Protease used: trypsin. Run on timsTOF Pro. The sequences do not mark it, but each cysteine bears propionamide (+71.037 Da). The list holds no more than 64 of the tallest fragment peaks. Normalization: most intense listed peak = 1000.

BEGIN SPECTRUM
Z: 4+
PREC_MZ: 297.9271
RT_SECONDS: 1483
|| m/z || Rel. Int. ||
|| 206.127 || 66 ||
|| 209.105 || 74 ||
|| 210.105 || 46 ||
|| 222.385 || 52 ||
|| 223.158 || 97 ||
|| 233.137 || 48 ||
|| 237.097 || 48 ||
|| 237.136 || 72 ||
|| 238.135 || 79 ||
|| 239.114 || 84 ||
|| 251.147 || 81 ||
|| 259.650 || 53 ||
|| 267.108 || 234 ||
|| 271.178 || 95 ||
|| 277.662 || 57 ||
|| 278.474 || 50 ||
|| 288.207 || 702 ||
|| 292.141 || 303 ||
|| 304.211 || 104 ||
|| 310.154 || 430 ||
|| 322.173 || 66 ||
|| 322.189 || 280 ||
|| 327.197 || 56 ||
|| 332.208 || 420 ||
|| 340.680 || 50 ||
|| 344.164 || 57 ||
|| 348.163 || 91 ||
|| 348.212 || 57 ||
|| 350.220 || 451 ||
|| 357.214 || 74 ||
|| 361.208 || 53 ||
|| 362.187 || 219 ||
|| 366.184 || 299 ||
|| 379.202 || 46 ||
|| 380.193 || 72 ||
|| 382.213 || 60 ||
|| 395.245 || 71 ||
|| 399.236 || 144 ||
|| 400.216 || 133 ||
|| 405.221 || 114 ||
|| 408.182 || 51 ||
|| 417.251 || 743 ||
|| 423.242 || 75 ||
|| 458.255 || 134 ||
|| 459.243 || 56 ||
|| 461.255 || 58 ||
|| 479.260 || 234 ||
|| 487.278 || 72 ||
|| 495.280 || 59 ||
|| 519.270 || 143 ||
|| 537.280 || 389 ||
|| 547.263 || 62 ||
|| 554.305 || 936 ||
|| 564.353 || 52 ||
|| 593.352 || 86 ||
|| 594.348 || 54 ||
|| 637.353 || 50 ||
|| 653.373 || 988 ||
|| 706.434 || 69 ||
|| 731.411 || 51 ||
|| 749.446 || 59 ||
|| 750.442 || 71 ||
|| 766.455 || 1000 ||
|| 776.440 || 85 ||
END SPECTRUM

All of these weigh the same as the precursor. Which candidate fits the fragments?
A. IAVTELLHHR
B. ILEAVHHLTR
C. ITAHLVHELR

The answer is C. b and y ions that find a matching peak: 0 for A, 0 for B and 6 for C.

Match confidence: 0.99
Fragment ions: 288.207: y2; 417.251: y3; 554.305: y4; 277.662: y4^2; 653.373: y5; 327.197: y5^2; 766.455: y6; 423.242: b4; 271.178: y2-17; 399.236: y3-18; 400.216: y3-17; 537.280: y4-17; 749.446: y6-17; 479.260: y8-17^2; 405.221: b4-18; 395.245: a4; 209.105: internal AH; 237.136: internal VH; 239.114: internal HE-28; 267.108: internal HE; 292.141: internal TAH-18; 310.154: internal TAH; 322.189: internal AHL; 350.220: internal HLV; 362.187: internal HEL-18; 380.193: internal HEL; 487.278: internal HLVH